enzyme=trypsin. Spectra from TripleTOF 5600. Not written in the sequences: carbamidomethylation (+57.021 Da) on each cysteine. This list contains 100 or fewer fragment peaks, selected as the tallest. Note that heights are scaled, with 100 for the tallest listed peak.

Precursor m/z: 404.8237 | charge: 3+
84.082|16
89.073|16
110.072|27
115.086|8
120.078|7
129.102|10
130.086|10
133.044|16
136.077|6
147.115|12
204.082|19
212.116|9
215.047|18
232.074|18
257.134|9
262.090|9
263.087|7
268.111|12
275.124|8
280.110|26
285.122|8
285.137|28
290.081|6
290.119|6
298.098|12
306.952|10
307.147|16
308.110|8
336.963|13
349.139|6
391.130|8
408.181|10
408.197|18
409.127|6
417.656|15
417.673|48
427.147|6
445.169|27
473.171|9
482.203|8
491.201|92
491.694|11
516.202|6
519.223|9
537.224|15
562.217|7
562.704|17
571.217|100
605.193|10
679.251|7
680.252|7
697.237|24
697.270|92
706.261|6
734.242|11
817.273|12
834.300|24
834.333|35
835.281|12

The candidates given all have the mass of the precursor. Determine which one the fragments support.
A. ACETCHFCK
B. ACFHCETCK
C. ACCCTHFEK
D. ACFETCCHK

B = ACFHCETCK. Looking at matched b and y ions, we get 5 for A, 12 for B, 5 for C and 6 for D.

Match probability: 99%
Annotation:
| m/z | ion |
|---|---|
| 571.217 | y8(2+) |
| 697.270 | y5 |
| 491.201 | y7(2+) |
| 417.673 | y6(2+) |
| 834.333 | y6 |
| 285.137 | internal FH |
| 445.169 | internal CFH |
| 110.072 | imm H |
| 204.082 | a2 |
| 408.197 | y3 |
| 232.074 | b2 |
| 562.704 | y8-NH3(2+) |
| 307.147 | y2 |
| 84.082 | imm K-NH3 |
| 133.044 | imm C(cam) |
| 537.224 | y4 |
| 147.115 | y1 |
| 298.098 | internal HC |
| 130.086 | y1-NH3 |
| 129.102 | y1-H2O |
| 519.223 | y4-H2O |
| 262.090 | internal TC |
| 391.130 | internal CET |
| 482.203 | y7-H2O(2+) |
| 308.110 | internal CF |
| 562.217 | y8-H2O(2+) |
| 120.078 | imm F |
| 680.252 | y5-NH3 |
| 679.251 | y5-H2O |
| 290.119 | y2-NH3 |
| 290.081 | internal CE |
| 349.139 | y5(2+) |
| 516.202 | b4 |